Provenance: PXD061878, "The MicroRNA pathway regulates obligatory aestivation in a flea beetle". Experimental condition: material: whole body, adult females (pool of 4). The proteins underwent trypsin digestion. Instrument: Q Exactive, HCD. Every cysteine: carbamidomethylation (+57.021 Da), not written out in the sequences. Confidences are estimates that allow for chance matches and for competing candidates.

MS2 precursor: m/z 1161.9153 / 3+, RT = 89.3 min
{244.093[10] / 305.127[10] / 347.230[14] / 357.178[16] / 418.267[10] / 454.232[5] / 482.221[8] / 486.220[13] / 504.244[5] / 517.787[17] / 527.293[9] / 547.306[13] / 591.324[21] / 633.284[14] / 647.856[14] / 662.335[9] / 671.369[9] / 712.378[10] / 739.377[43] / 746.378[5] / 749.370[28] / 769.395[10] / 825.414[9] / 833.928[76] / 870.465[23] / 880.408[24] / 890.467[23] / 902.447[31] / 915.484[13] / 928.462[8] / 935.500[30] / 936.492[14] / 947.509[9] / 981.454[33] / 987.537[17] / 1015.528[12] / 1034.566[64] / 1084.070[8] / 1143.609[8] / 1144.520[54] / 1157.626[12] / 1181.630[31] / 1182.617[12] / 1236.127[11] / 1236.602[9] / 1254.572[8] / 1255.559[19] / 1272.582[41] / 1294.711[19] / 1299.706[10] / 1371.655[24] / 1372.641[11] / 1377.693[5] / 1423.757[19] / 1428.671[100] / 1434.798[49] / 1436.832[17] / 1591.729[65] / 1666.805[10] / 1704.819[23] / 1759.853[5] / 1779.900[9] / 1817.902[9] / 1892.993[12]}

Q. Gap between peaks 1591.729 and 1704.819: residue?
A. Spacing 113.090 -> leucine or isoleucine (L/I), residue mass 113.084.

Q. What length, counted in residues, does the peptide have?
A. Peptide length = 31 residues.

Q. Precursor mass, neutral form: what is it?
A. 3482.724 Da, i.e. (m/z − 1.00728) × 3.

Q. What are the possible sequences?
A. AAIRDPDPVVFLENELLYGVQYTMSDEALSK
Reliability: firm, 99%

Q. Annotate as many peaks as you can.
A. int EN = 244.093 | y3 = 347.230 | int LEN = 357.178 | y4 = 418.267 | y9-H2O++ = 482.221 | int LENE = 486.220 | int FLEN = 504.244 | b10++ = 517.787 | b5 = 527.293 | y5 = 547.306 | b11++ = 591.324 | b12++ = 647.856 | y6 = 662.335 | b13++ = 712.378 | b7 = 739.377 | y7 = 749.370 | b14++ = 769.395 | b15-NH3++ = 825.414 | b15++ = 833.928 | y8 = 880.408 | b16++ = 890.467 | b9 = 935.500 | y9 = 981.454 | b10 = 1034.566 | y10 = 1144.520 | b11 = 1181.630 | y11-H2O = 1254.572 | y11-NH3 = 1255.559 | y11 = 1272.582 | b12 = 1294.711 | y12 = 1371.655 | b13 = 1423.757 | y13 = 1428.671 | y14 = 1591.729 | y15 = 1704.819 | y16 = 1817.902 | b17 = 1892.993

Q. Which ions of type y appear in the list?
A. y3, y4, y5, y6, y7, y8, y9, y10, y11, y12, y13, y14, y15 and y16.

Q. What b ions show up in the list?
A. b5, b7, b9, b10, b11, b12, b13, b14, b15, b16 and b17.